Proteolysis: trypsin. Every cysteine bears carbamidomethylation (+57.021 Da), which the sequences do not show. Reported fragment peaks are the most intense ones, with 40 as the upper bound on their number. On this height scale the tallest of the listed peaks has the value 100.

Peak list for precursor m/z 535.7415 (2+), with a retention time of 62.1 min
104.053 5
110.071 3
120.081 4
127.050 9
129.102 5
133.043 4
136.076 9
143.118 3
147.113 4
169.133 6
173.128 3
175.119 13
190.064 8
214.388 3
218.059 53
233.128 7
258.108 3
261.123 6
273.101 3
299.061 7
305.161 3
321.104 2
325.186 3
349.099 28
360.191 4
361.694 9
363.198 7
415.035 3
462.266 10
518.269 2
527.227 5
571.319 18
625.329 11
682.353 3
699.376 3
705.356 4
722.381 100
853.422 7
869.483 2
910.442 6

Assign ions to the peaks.
722.38: y6
218.06: b2
349.10: b3
175.12: y1
625.33: y5
462.27: y4
136.08: Y immonium
361.69: y6++
190.06: a2
363.20: y3
233.13: int(PY-CO)
853.42: y7
261.12: int(PY)
910.44: y8
104.05: M immonium
527.23: prec-NH3++
133.04: a1
705.36: y6-NH3
360.19: int(PYV)
321.10: a3

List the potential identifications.
CGMPYVSTR
ID confidence: 99%